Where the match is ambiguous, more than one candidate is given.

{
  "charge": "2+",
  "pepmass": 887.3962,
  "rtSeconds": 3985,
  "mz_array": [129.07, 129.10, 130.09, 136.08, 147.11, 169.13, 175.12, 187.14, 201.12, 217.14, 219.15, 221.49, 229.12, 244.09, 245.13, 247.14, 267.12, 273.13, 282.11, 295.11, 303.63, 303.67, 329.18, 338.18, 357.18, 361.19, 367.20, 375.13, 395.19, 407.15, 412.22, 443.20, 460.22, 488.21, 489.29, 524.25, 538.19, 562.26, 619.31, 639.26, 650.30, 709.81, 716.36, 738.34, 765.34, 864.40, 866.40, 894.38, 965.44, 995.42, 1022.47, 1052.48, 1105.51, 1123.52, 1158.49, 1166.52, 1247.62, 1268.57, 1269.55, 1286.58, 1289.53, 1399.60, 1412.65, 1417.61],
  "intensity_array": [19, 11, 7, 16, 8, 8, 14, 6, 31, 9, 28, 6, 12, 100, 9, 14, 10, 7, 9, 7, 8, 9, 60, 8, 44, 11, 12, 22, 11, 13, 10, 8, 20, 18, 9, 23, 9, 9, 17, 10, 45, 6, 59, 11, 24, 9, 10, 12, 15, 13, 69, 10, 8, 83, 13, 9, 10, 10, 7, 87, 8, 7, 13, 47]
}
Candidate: GADIMYTGTVDC[Carbamidomethyl]WR[Deamidated]K (prob. 0.80)
Observed mass: 1772.778 Da
Explained peaks: y1 at 147.11; y4 at 650.30; y5 at 765.34; y6 at 864.40; y7 at 965.44; y8 at 1022.47; y9 at 1123.52; y9^2 at 562.26; y10 at 1286.58; y11 at 1417.61; b2 at 129.07; b3 at 244.09; b4 at 357.18; b5 at 488.21; y1-H2O at 129.10; y1-NH3 at 130.09; y9-H2O at 1105.51; y10-H2O at 1268.57; y10-NH3 at 1269.55; y11-H2O at 1399.60; a4 at 329.18; a5 at 460.22; internal TV at 201.12; internal IM-CO at 217.14; internal DI at 229.12; internal IM at 245.13; internal MY-CO at 267.12; internal MY at 295.11; internal VDC[Carbamidomethyl] at 375.13; imm(Y) at 136.08

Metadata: Organisms in this study: Caenorhabditis elegans and Homo sapiens. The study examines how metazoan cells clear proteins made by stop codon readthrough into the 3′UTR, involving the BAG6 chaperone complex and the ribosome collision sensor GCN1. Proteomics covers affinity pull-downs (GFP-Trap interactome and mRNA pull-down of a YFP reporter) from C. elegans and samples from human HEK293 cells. Digestion of the proteins employed trypsin. Fragmentation: HCD; instrument: Q Exactive HF.